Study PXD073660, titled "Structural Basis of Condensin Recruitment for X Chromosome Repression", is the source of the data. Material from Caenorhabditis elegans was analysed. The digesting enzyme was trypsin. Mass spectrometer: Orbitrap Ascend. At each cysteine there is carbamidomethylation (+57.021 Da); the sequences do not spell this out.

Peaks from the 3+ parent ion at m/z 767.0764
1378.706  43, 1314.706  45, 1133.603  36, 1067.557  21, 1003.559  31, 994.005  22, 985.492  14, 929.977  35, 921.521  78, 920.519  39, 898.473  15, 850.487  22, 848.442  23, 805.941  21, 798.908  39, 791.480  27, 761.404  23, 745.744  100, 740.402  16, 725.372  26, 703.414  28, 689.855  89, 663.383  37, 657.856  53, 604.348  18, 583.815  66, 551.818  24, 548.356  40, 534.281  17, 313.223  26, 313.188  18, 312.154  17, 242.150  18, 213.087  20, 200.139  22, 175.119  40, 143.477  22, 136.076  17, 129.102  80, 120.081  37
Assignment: KAIQYVFAPDVM[Oxidation]EKDFLLR, probability 0.99
Formula: C107H167N25O29S
Mass error: -0.4 ppm
Bond coverage: 14 of 18
Source protein: Condensin complex subunit 1 (dpy-28, Q9U2M1)
Residues whose order the peaks leave open: K1-A2, P9-D10, F16-L18
Annotated peaks:
1378.706  43 "y11", 1314.706  45 "y11-CH4SO", 1133.603  36 "b10", 1067.557  21 "y8", 1003.559  31 "y8-CH4SO", 994.005  22 "y16^2+", 985.492  14 "y16-NH3^2+", 929.977  35 "y15^2+", 921.521  78 "b8", 920.519  39 "y7", 898.473  15 "n/a", 850.487  22 "b7", 848.442  23 "y14^2+", 805.941  21 "n/a", 798.908  39 "y13^2+", 791.480  27 "y6", 761.404  23 "prec-NH3^3+", 745.744  100 "prec-CH4SO^3+", 740.402  16 "n/a", 725.372  26 "y12^2+", 703.414  28 "b6", 689.855  89 "y11^2+", 663.383  37 "y5", 657.856  53 "y11-CH4SO^2+", 604.348  18 "b5", 583.815  66 "y9^2+", 551.818  24 "y9-CH4SO^2+", 548.356  40 "y4", 534.281  17 "y8^2+", 313.223  26 "b3", 313.188  18 "internal AIQ", 312.154  17 "internal PDV", 242.150  18 "internal IQ", 213.087  20 "internal PD", 200.139  22 "b2", 175.119  40 "y1", 143.477  22 "n/a", 136.076  17 "imm Y", 129.102  80 "n/a", 120.081  37 "imm F"